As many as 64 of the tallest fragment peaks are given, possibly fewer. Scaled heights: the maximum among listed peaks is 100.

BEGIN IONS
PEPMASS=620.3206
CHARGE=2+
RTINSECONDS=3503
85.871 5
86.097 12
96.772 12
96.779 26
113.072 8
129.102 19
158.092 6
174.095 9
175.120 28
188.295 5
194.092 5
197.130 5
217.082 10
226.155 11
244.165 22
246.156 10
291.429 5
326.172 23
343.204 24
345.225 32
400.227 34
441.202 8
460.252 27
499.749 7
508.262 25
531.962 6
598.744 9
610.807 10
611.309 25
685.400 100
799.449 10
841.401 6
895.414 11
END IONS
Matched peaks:
175.120	y1+ +R
246.156	y2+ +A
345.225	y3+ +V
460.252	y4+ +D
685.400	y6+ +PK
343.204	y6++
799.449	y7+ +N
400.227	y7++
508.262	y9++ +TD
326.172	b3+ +[Gln->pyro-Glu]-QLT
441.202	b4+ +D
895.414	b8+
158.092	y1-NH3+
499.749	y9-NH3++
197.130	a2+
611.309	prec-H2O++
217.082	int. TD
226.155	int. PK
86.097	imm(L/I)
Potential peptides:
* [Gln->pyro-Glu]-QLTDNPKDVAR (prob. 99%)
Formula: C52H86N16O19
Explained intensity: 74%
Bond coverage: 8 of 10
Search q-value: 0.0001
Protein match: Coupling protein TraD (traD, P09130)
Protein positions: 151-161
Species: Escherichia coli

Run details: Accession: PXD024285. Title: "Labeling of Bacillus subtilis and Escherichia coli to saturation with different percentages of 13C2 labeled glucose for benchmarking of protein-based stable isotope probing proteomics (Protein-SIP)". Species listed for the study: Escherichia coli and Bacillus subtilis subsp. subtilis 6051-HGW. Sample details: strain: K12; material: cells; medium: M9 minimal medium with glucose; treatment: glucose-2-13C labeling; dose: 0% 13C2 glucose (natural abundance). Peptides were generated by digestion with trypsin. Acquired on Q Exactive Plus with HCD.